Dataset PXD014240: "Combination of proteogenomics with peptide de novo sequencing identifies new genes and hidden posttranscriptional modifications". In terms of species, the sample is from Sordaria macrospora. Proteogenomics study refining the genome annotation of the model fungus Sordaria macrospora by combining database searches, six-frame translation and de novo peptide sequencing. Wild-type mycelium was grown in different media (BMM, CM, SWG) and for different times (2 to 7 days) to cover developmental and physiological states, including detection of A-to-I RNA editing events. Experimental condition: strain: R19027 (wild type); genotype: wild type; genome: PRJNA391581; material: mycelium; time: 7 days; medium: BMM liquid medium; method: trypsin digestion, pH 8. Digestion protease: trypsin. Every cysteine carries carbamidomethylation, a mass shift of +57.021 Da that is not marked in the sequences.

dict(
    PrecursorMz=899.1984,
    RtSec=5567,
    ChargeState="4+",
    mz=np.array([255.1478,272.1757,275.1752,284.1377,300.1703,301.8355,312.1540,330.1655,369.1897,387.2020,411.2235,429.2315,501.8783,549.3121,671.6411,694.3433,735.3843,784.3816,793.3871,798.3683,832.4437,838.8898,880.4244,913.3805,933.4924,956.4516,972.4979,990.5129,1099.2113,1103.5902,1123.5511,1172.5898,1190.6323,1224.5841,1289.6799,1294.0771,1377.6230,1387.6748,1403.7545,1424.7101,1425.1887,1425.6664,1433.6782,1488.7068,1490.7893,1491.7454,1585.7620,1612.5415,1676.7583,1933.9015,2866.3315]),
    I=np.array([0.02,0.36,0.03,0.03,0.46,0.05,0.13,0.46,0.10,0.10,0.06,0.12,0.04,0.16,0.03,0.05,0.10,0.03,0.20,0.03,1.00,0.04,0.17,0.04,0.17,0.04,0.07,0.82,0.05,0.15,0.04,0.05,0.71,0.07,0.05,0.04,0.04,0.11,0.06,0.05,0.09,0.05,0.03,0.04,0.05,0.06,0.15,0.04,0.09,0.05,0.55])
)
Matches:
- LWSIEVPVDGAKDDDKSTFSNVSLGTPWGGFLR, probability 90%
Modified residues: none
Molecular formula: C163H245N41O51
Monoisotopic mass: 3592.7838 Da
From protein: Alpha-galactosidase (SMACR_05810, A0A8S8ZLT1)
Location: 164-196
Neutral mass: 3592.764 Da
Order taken from the database: L1-W2, I4-V6, P7-F19, G29-R33
Marked peaks: 549.31 = y5; 735.38 = y6 +W; 832.44 = y7 +P; 933.49 = y8 +T; 990.51 = y9 +G; 1103.59 = y10 +L; 1190.63 = y11 +S; 1289.68 = y12 +V; 1403.75 = y13 +N; 1490.79 = y14 +S; 1433.68 = y27^2; 300.17 = b2 +LW; 387.20 = b3 +S; 972.50 = y9-H2O; 1424.71 = y27-H2O^2; 1425.19 = y27-NH3^2; 369.19 = b3-H2O; 272.18 = a2; 284.14 = internal PW; 312.15 = internal PVD; 330.17 = internal SIE; 411.22 = internal VPVD; 429.23 = internal SIEV